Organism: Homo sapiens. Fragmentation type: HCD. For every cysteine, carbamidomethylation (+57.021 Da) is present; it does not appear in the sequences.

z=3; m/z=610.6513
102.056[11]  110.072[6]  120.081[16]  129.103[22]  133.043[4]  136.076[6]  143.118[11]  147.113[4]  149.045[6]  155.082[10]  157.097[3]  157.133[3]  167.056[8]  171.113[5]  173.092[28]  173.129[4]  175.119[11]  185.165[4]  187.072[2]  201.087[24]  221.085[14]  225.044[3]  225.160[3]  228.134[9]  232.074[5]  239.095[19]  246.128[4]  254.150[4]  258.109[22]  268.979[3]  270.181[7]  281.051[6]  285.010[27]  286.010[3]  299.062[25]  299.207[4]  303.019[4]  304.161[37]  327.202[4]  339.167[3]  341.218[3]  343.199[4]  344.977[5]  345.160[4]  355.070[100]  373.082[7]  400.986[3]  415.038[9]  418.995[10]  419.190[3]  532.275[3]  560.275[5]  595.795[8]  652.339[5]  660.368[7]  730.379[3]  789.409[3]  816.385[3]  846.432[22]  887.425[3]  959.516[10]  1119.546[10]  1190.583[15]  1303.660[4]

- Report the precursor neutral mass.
  Result 1828.932 Da; calc: (m/z − 1.00728) × 3.

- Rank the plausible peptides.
  AEGLGVIACIGEKLDER (99%)

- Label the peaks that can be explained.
    175.119 y1
  304.161 y2
  419.190 y3
  532.275 y4
  660.368 y5
  789.409 y6
  846.432 y7
  959.516 y8
  1119.546 y9
  560.275 y9 2+
  1190.583 y10
  595.795 y10 2+
  1303.660 y11
  652.339 y11 2+
  730.379 y13 2+
  201.087 b2
  258.109 b3
  173.092 a2
  228.134 int GLG
  270.181 int LGV
  327.202 int GLGV
  341.218 int GVIA
  345.160 int IAC
  102.056 immonium E
  133.043 immonium C(cam)

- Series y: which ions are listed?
  y1, y2, y3, y4, y5, y6, y7, y8, y9, y10, y11 and y13.

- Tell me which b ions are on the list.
  b2 and b3.

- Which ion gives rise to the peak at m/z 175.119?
  Peak at m/z 175.119, assigned y1: the last residue (R), charge 1+.